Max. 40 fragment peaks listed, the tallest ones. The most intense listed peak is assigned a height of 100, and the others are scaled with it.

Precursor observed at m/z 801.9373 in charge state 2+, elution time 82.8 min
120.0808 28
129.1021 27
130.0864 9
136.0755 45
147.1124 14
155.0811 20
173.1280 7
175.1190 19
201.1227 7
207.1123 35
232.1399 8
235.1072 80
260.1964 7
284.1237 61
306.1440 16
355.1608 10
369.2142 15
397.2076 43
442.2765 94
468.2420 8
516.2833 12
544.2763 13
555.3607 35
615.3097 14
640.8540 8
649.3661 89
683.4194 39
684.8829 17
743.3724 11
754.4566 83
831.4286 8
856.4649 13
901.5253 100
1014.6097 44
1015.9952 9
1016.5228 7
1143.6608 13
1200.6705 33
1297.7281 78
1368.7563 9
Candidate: YAAPGELFAQLPLGR [99%]
Modified residues: none | Molecular formula: C75H115N19O20 | Calculated mass: 1601.8566 Da | Error: +2.2 ppm | Backbone bonds with an ion: 12 of 14 | Source protein: RNA helicase (100680149, A0A7M7GCF6) | Protein positions: 294-308 | Organism: Nasonia vitripennis | Observed mass: 1601.860 Da | Order not fixed by the main ion series: Y1-A2, P12-L13
Ion assignments: 120.0808 = imm. F, 136.0755 = imm. Y, 155.0811 = internal-PG, 175.1190 = y1+, 207.1123 = a2+, 232.1399 = y2+, 235.1072 = b2+, 284.1237 = internal-PGE, 306.1440 = b3+, 355.1608 = internal-APGE, 369.2142 = y7-NH3++, 397.2076 = internal-PGEL, 442.2765 = y4+, 544.2763 = internal-PGELF, 555.3607 = y5+, 615.3097 = internal-PGELFA, 640.8540 = y12-NH3++, 649.3661 = y12++, 683.4194 = y6+, 684.8829 = y13++, 754.4566 = y7+, 901.5253 = y8+, 1014.6097 = y9+, 1143.6608 = y10+, 1200.6705 = y11+, 1297.7281 = y12+, 1368.7563 = y13+

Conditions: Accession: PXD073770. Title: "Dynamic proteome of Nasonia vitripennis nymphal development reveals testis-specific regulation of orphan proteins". The material is from Nasonia vitripennis. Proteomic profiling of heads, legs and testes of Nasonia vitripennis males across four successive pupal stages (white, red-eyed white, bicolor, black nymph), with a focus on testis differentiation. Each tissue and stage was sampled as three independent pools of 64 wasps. The proteins had been digested by trypsin. MS used: Q Exactive HF.